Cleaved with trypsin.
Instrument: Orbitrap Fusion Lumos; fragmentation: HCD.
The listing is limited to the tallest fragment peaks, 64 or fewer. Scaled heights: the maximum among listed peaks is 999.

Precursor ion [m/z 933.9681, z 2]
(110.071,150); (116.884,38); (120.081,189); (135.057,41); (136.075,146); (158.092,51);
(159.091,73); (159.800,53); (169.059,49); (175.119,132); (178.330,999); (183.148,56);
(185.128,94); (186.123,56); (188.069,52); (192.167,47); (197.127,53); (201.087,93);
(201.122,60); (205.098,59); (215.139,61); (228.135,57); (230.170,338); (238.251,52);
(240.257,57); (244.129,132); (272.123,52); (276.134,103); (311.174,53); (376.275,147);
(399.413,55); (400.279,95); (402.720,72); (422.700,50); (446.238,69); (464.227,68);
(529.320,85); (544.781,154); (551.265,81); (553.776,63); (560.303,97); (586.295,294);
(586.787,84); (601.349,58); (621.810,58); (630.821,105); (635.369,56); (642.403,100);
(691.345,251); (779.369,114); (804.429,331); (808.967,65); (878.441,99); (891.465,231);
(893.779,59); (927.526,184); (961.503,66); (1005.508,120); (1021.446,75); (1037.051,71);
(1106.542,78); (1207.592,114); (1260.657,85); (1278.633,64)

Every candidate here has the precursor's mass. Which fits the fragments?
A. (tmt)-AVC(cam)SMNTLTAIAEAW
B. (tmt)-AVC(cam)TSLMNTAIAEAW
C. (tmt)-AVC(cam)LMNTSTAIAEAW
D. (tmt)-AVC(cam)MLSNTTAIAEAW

Select D ((tmt)-AVC(cam)MLSNTTAIAEAW). Matching b and y ions: 7 for A, 7 for B, 8 for C and 11 for D.

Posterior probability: 99%
Peak assignments:
intact tag 230.170
b5 804.429
b4 691.345
b6 891.465
b7 1005.508
b9 1207.592
y2 276.134
b3 560.303
b2 400.279
b8 1106.542
imm. W 159.091
b10 1278.633
y1 205.098
internal-AEA 272.123